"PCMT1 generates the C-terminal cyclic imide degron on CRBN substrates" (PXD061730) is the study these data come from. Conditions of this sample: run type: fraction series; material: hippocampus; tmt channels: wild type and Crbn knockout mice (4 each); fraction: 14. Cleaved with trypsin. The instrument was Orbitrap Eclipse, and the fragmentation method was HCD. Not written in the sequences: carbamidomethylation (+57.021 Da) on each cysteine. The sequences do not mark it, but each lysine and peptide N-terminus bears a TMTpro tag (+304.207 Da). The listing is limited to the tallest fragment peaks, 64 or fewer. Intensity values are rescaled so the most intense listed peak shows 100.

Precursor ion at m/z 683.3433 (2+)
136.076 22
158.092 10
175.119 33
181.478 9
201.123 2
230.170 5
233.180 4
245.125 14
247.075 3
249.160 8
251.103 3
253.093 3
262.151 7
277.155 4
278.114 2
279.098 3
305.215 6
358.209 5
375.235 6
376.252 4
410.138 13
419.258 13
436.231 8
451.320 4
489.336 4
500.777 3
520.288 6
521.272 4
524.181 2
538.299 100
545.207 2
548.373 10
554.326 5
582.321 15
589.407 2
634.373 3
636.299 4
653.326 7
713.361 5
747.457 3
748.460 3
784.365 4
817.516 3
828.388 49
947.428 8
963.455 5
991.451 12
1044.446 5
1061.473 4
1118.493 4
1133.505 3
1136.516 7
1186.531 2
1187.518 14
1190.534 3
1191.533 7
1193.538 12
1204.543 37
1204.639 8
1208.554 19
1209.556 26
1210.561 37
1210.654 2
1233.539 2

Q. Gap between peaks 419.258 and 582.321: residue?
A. Between the peaks lies a gap of 163.063, matching tyrosine (Y), for which the residue mass is 163.063.

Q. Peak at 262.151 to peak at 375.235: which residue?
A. Peak-to-peak difference 113.084; matches leucine or isoleucine (L/I), residue mass 113.084.

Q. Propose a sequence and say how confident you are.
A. NYMDYLSR
Match confidence: 99%

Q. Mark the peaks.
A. y1 = 175.119; y2 = 262.151; y3 = 375.235; y4 = 538.299; y5 = 653.326; y6 = 784.365; y7 = 947.428; b1 = 419.258; b2 = 582.321; b3 = 713.361; b4 = 828.388; b5 = 991.451; y1-NH3 = 158.092; y2-NH3 = 245.125; y3-NH3 = 358.209; y4-H2O = 520.288; y4-NH3 = 521.272; y5-NH3 = 636.299; a2 = 554.326; a5 = 963.455; int LS = 201.123; int MD = 247.075; int YL-CO = 249.160; int DY-CO = 251.103; int YL = 277.155; int DY = 279.098; int YMD = 410.138; imm Y = 136.076; whole tag = 305.215

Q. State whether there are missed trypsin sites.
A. No missed cleavages.

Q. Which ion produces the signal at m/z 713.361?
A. The annotation at m/z 713.361 is b3, which stands for the first 3 residues (NYM), charge 1+.